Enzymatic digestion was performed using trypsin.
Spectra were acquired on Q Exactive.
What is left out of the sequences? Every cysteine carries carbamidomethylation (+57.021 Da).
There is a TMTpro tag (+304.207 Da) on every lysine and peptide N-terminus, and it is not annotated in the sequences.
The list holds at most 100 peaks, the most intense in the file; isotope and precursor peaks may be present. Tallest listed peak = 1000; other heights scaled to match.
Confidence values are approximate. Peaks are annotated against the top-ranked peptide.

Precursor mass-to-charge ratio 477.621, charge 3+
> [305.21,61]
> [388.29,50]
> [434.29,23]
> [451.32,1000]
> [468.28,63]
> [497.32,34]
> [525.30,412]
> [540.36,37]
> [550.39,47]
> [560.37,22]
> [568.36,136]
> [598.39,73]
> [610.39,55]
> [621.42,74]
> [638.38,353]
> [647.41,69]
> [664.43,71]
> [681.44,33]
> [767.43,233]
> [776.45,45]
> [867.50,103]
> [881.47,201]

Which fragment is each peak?
- 451.32: y1 +K
- 550.39: y2 +V
- 664.43: y3 +N
- 468.28: b1 +Y
- 525.30: b2 +G
- 638.38: b3 +I
- 767.43: b4 +E
- 881.47: b5 +N
- 434.29: y1-NH3
- 647.41: y3-NH3
- 776.45: y4-NH3
- 610.39: a3
- 305.21: tag ion

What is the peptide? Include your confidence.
{"YGIENVK": "99%"}

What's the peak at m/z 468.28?
m/z 468.28 represents b1, namely the first residue (Y), charge 1+.

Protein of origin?
Glutathione reductase, mitochondrial (GSR, P00390), residues 435 to 441.

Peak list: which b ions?
b1, b2, b3, b4 and b5.

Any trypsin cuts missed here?
Missed cleavages: none.